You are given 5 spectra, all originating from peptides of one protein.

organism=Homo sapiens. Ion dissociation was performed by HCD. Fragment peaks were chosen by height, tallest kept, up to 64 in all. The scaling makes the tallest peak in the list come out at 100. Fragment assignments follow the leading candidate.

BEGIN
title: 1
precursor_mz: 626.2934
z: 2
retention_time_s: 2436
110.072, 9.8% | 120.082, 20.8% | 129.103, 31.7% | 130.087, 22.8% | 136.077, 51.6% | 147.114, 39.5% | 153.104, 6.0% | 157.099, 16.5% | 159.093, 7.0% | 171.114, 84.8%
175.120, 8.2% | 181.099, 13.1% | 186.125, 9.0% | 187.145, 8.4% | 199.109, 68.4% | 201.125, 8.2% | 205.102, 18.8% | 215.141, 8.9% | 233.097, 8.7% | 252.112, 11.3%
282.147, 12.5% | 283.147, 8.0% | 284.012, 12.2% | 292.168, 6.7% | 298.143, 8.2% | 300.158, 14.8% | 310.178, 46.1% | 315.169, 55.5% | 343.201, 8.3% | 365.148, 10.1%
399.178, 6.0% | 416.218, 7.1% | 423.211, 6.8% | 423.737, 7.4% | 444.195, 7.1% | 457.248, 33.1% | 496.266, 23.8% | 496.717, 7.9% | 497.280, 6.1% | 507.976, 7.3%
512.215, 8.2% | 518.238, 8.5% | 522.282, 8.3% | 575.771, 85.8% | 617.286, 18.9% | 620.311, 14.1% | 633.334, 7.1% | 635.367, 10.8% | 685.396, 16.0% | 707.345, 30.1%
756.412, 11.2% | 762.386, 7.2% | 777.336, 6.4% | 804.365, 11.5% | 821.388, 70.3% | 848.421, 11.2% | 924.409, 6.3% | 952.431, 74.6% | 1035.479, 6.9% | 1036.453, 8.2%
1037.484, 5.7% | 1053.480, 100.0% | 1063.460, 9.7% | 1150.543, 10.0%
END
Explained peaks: 147.114 y1 +K, 310.178 y2 +Y, 457.248 y3 +F, 620.311 y4 +Y, 707.345 y5 +S, 821.388 y6 +N, 952.431 y7 +M, 1053.480 y8 +T, 1150.543 y9 +P, 575.771 y9++, 199.109 b2 +TP, 300.158 b3 +T, 129.103 y1-H2O, 130.087 y1-NH3, 292.168 y2-H2O, 804.365 y6-NH3, 1036.453 y8-NH3, 518.238 y8-H2O++, 181.099 b2-H2O, 282.147 b3-H2O, 777.336 b7-H2O, 171.114 a2, 617.286 parent-H2O++, 205.102 internal-TM-CO, 233.097 internal-TM, 365.148 internal-NSY, 444.195 internal-PTMN, 512.215 internal-NSYF, 120.082 immonium F, 136.077 immonium Y
Candidate peptides:
* TPTMNSYFYK (99%)

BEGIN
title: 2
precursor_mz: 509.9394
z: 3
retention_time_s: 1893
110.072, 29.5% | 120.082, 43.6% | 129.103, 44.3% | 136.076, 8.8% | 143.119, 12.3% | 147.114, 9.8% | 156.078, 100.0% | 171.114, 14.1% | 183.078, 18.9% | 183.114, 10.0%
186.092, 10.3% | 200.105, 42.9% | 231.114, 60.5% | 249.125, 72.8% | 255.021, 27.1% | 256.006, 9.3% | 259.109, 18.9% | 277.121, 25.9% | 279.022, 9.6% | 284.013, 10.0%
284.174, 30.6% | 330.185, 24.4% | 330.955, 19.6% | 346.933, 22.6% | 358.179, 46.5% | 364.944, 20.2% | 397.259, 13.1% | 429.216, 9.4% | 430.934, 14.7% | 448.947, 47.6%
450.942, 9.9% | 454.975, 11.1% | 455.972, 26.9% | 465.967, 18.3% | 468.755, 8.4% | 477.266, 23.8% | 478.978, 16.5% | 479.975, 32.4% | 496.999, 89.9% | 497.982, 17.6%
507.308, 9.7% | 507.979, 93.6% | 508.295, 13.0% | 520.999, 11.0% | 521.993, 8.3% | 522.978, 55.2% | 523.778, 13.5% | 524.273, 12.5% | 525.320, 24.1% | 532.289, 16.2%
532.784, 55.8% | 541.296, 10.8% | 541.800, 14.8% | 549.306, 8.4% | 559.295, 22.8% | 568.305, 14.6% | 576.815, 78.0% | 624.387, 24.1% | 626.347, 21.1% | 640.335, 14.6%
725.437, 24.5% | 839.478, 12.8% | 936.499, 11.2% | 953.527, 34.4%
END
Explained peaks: 156.078 y1 +H, 284.174 y2 +K, 397.259 y3 +I, 525.320 y4 +Q, 624.387 y5 +V, 725.437 y6 +T, 839.478 y7 +N, 953.527 y8 +N, 477.266 y8++, 541.296 y9++ +Q, 576.815 y10++ +A, 626.347 y11++ +V, 277.121 b2 +EF, 507.308 y4-H2O, 508.295 y4-NH3, 936.499 y8-NH3, 468.755 y8-NH3++, 532.289 y9-H2O++, 532.784 y9-NH3++, 568.305 y10-NH3++, 259.109 b2-H2O, 358.179 b3-H2O, 429.216 b4-H2O, 249.125 a2, 143.119 internal-VA-CO, 171.114 internal-VA, 200.105 internal-AQ, 110.072 immonium H, 120.082 immonium F
Candidate peptides:
* EFVAQNNTVQIKH (99%)

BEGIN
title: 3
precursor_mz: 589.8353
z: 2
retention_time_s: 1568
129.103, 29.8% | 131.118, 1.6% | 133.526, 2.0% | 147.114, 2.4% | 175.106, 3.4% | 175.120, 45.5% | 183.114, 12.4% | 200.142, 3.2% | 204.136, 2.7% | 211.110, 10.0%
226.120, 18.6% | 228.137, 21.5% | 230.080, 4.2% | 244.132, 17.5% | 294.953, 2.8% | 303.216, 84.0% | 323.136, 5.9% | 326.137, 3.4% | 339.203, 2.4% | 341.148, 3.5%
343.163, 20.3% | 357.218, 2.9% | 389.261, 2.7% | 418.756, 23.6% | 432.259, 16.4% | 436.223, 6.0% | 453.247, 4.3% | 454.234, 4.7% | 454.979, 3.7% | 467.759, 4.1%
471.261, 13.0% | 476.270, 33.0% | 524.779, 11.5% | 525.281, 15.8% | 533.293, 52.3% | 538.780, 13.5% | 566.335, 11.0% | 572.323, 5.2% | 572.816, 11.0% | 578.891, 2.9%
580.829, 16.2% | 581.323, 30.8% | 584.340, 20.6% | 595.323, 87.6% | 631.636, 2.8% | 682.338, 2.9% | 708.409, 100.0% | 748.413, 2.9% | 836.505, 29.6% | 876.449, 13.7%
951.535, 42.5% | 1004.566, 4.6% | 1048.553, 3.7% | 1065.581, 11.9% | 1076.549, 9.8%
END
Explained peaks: 175.120 y1 +R, 303.216 y2 +K, 432.259 y3 +E, 595.323 y4 +Y, 708.409 y5 +L, 836.505 y6 +K, 418.756 y6++, 951.535 y7 +D, 476.270 y7++, 1065.581 y8 +N, 533.293 y8++, 228.137 b2 +LN, 343.163 b3 +D, 471.261 b4 +K, 584.340 b5 +L, 876.449 b7 +YE, 467.759 y7-NH3++, 1048.553 y8-NH3, 524.779 y8-NH3++, 211.110 b2-NH3, 326.137 b3-NH3, 453.247 b4-H2O, 454.234 b4-NH3, 566.335 b5-H2O, 200.142 a2, 580.829 parent-H2O++, 581.323 parent-NH3++, 230.080 internal-ND, 244.132 internal-DK, 357.218 internal-DKL
Candidate peptides:
* LNDKLYEKR (99%)

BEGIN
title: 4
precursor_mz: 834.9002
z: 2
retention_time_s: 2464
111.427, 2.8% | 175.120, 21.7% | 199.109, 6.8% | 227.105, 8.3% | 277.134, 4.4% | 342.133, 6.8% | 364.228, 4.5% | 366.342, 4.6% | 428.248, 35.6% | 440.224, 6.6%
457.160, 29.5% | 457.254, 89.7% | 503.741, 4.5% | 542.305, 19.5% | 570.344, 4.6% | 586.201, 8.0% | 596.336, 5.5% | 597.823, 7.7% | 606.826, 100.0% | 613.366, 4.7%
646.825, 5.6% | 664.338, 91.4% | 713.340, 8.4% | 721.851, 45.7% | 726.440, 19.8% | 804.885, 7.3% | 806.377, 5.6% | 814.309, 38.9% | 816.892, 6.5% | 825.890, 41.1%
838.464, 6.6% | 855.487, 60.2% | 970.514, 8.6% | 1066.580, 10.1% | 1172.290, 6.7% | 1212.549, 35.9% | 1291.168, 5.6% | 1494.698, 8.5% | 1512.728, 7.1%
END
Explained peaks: 175.120 y1 +R, 457.254 y4 +PGQ, 613.366 y5 +R, 726.440 y6 +L, 855.487 y7 +E, 428.248 y7++, 970.514 y8 +D, 542.305 y9++ +L, 606.826 y10++ +E, 664.338 y11++ +D, 721.851 y12++ +D, 227.105 b2 +PE, 342.133 b3 +D, 457.160 b4 +D, 586.201 b5 +E, 814.309 b7 +LD, 1212.549 b10 +ELR, 1494.698 b13 +PGQ, 440.224 y4-NH3, 596.336 y5-NH3, 838.464 y7-NH3, 1066.580 y9-NH3, 597.823 y10-H2O++, 713.340 y12-NH3++, 199.109 a2, 825.890 parent-H2O++
Candidate peptides:
* PEDDELDELRPGQR (99%)

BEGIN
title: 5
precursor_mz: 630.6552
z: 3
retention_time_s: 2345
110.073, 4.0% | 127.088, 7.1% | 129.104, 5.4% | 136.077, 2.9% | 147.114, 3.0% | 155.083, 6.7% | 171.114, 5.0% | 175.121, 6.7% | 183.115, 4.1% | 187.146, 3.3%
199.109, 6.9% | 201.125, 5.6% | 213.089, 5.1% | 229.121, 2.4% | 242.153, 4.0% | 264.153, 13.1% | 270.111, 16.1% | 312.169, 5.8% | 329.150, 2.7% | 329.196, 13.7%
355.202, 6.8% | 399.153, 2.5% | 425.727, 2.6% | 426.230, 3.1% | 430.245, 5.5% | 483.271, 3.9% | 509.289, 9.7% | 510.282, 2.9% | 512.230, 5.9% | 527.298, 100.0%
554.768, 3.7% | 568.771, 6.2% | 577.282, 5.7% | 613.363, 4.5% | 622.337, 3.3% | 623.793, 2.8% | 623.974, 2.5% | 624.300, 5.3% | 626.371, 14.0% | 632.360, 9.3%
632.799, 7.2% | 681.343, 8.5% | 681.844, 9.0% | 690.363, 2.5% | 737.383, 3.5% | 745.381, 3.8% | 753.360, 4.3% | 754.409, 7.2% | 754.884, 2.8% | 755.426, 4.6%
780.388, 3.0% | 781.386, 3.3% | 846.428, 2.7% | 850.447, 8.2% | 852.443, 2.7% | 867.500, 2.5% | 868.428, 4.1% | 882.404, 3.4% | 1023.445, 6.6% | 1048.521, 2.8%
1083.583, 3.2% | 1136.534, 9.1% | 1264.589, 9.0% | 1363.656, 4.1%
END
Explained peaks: 175.121 y1 +R, 329.196 y3 +PG, 430.245 y4 +T, 527.298 y5 +P, 264.153 y5++, 626.371 y6 +V, 1083.583 y10, 155.083 b2 +GP, 270.111 b3 +D, 1023.445 b10, 1136.534 b11 +L, 568.771 b11++, 1264.589 b12 +Q, 632.799 b12++, 1363.656 b13 +V, 781.386 b15++ +PT, 312.169 y3-NH3, 509.289 y5-H2O, 681.343 y13-NH3++, 745.381 y14-H2O++, 623.793 b12-H2O++, 127.088 a2, 171.114 internal-PT-CO, 199.109 internal-PT, 201.125 internal-DL-CO, 213.089 internal-PD, 229.121 internal-DL, 242.153 internal-LQ, 110.073 immonium H, 681.844 y13-NH3++ iso1
Candidate peptides:
* GPDLQ[+0.9840]ASHSELQVPTPGR (99%)

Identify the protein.
Protein VAC14 homolog (VAC14, Q08AM6).

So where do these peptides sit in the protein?
LNDKLYEKR (18-26), EFVAQNNTVQIKH (39-51), PEDDELDELRPGQR (334-347), GPDLQASHSELQVPTPGR (485-502), TPTMNSYFYK (520-529).

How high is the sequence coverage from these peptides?
Residues covered: 64; residues in the protein: 782; coverage: 8%.